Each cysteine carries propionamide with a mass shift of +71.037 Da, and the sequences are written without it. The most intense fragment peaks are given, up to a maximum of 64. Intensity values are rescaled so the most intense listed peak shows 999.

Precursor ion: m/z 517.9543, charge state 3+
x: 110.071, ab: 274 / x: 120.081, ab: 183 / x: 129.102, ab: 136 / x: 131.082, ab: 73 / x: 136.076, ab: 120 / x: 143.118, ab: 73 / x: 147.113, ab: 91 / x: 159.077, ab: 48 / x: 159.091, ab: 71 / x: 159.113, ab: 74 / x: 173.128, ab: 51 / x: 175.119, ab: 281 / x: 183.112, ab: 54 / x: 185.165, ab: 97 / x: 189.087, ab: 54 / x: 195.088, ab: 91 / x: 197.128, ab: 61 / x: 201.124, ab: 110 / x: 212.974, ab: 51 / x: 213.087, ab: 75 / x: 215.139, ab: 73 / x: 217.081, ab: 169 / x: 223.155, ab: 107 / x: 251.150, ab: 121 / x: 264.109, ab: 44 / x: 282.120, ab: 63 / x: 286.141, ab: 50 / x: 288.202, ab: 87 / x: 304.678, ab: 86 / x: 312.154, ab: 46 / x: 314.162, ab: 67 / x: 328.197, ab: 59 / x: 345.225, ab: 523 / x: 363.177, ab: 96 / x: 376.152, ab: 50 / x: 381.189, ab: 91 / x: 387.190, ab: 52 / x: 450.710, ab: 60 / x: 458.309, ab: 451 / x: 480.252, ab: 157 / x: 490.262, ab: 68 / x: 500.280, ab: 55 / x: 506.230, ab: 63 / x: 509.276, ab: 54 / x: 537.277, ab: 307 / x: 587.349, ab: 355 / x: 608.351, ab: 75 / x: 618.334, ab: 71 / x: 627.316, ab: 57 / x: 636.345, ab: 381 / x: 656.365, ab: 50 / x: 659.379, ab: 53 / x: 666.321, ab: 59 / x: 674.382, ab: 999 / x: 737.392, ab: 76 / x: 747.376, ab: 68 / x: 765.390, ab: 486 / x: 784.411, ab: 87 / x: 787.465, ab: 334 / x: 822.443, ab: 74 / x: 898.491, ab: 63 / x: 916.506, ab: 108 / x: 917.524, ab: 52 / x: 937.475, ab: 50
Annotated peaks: 175.119 = y1, 288.202 = y2, 345.225 = y3, 458.309 = y4, 587.349 = y5, 674.382 = y6, 787.465 = y7, 916.506 = y8, 195.088 = b2, 282.120 = b3, 381.189 = b4, 480.252 = b5, 537.277 = b6, 636.345 = b7, 765.390 = b8, 328.197 = y3-NH3, 656.365 = y6-H2O, 898.491 = y8-H2O, 264.109 = b3-H2O, 363.177 = b4-H2O, 618.334 = b7-H2O, 747.376 = b8-H2O, 608.351 = a7, 737.392 = a8, 173.128 = int. IS-CO, 183.112 = int. IS-H2O, 189.087 = int. SE-CO, 201.124 = int. IS, 217.081 = int. SE, 286.141 = int. GVE, 387.190 = int. SELG, 110.071 = imm. H
Ranked matches:
#1 GHSVVGVEISELGIR (0.99)
Modifications: none; Monoisotopic mass: 1550.8417 Da; Share of listed intensity explained: 72%; Backbone bonds with an ion: 13 of 14; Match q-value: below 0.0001

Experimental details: organism=Bos taurus. The sample: strain: German Holstein; material: kidney cortex and medulla; medium: total mixed ration, 15% crude protein. The protease here was trypsin. MS used: Q Exactive HF.